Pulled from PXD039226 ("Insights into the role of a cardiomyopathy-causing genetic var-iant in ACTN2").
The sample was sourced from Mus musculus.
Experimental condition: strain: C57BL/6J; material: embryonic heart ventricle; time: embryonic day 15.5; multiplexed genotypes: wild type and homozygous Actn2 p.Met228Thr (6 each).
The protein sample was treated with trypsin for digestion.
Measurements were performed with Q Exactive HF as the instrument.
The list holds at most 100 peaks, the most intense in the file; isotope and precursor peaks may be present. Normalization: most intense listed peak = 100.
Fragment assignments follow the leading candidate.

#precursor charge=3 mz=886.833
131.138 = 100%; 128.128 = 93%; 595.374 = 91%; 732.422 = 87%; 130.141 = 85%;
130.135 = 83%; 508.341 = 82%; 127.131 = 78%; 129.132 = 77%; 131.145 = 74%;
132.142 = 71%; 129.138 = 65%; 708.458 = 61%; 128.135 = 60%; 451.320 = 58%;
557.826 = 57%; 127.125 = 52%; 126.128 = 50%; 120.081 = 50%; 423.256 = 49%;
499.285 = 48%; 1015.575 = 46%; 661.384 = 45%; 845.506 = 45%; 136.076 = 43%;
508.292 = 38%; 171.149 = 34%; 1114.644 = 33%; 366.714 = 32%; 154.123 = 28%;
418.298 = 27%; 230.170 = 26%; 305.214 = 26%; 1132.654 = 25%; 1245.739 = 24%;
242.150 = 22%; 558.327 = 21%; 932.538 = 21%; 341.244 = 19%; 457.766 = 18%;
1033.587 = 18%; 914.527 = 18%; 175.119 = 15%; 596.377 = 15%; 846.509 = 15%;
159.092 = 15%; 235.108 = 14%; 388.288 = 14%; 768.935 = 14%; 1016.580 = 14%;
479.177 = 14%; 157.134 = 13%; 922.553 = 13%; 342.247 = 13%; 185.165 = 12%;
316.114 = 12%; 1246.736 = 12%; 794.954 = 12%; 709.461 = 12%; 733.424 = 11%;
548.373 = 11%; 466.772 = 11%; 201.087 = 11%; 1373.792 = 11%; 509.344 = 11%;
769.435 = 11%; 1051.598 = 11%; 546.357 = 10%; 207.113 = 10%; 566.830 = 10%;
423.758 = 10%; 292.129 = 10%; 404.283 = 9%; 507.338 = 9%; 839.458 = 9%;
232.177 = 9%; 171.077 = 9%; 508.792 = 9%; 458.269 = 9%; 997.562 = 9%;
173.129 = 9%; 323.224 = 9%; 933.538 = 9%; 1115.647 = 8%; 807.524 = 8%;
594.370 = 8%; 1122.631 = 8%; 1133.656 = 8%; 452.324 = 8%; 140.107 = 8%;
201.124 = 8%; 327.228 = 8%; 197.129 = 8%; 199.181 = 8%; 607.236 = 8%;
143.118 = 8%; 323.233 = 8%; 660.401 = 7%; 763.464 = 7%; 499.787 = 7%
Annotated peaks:
451.32: y1
508.34: y2
595.37: y3
708.46: y4
807.52: y5
922.55: y6
1051.60: y7
1122.63: y8
418.30: b1
546.36: b2
661.38: b3
732.42: b4
845.51: b5
932.54: b6
1033.59: b7
1132.65: b8
1245.74: b9
1373.79: b10
914.53: b6-H2O
1015.58: b7-H2O
1114.64: b8-H2O
173.13: internal LS-CO
201.09: internal AE
201.12: internal LS
207.11: internal YA-CO
235.11: internal YA
242.15: internal LQ
292.13: internal QY
316.11: internal AED
479.18: internal YAED
136.08: immonium Y
305.21: cleaved tag
126.13: reporter
127.13: reporter
127.13: reporter
128.13: reporter
128.14: reporter
129.13: reporter
129.14: reporter
130.14: reporter
130.14: reporter
131.14: reporter
131.15: reporter
132.14: reporter
452.32: y1 13C
509.34: y2 13C
596.38: y3 13C
709.46: y4 13C
733.42: b4 13C
846.51: b5 13C
933.54: b6 13C
1016.58: b7-H2O 13C
1115.65: b8-H2O 13C
1133.66: b8 13C
1246.74: b9 13C
Ranking:
1) (+304.21)-IQDALSTVLQYAEDVLSGK(+304.21), 0.99
Modifications: a TMTpro tag on the N-terminus and a TMTpro tag on K19
Calculated monoisotopic mass: 2657.4773 Da
Matched intensity: 72%
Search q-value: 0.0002
Protein match: Eukaryotic translation initiation factor 3 subunit F (Eif3f, Q9DCH4)
Organism: Mus musculus